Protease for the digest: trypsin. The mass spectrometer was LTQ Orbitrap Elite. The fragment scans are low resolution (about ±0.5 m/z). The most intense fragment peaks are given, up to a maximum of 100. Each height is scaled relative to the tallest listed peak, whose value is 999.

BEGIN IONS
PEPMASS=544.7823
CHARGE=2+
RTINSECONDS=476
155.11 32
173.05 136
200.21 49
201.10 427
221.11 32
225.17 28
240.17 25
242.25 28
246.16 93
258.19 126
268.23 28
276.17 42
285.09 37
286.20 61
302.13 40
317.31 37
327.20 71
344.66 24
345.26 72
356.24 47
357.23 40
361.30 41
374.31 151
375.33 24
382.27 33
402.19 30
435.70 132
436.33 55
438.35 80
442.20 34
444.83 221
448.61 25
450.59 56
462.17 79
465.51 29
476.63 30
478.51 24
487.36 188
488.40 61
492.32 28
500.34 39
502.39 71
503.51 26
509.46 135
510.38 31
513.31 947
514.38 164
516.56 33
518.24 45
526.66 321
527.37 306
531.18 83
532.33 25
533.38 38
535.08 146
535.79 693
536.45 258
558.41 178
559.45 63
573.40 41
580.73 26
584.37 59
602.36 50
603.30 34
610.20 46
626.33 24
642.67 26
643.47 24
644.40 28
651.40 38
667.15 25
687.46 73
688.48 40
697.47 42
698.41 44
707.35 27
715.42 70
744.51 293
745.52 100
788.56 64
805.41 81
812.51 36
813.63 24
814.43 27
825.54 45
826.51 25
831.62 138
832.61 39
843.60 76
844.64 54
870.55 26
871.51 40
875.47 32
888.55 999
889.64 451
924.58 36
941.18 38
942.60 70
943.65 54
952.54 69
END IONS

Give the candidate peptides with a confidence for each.
AEGSGEALQVK - almost certain

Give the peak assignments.
| m/z | ion |
|---|---|
| 246.16 | y2 |
| 374.31 | y3 |
| 487.36 | y4 |
| 558.41 | y5 |
| 687.46 | y6 |
| 744.51 | y7 |
| 831.62 | y8 |
| 888.55 | y9 |
| 444.83 | y9++ |
| 509.46 | y10++ |
| 201.10 | b2 |
| 258.19 | b3 |
| 345.26 | b4 |
| 402.19 | b5 |
| 531.18 | b6 |
| 602.36 | b7 |
| 715.42 | b8 |
| 942.60 | b10 |
| 356.24 | y3-H2O |
| 870.55 | y9-H2O |
| 871.51 | y9-NH3 |
| 240.17 | b3-H2O |
| 327.20 | b4-H2O |
| 513.31 | b6-H2O |
| 584.37 | b7-H2O |
| 924.58 | b10-H2O |
| 173.05 | a2 |
| 535.79 | p-H2O++ |
| 375.33 | y3 isotope |
| 488.40 | y4 isotope |
| 514.38 | b6-H2O isotope |
| 532.33 | b6 isotope |
| 559.45 | y5 isotope |
| 688.48 | y6 isotope |
| 745.52 | y7 isotope |
| 832.61 | y8 isotope |
| 889.64 | y9 isotope |
| 943.65 | b10 isotope |

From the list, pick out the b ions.
b2, b3, b4, b5, b6, b7, b8 and b10.

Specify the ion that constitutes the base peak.
m/z 888.55 is labelled y9, which refers to the last 9 residues (GSGEALQVK), charge 1+.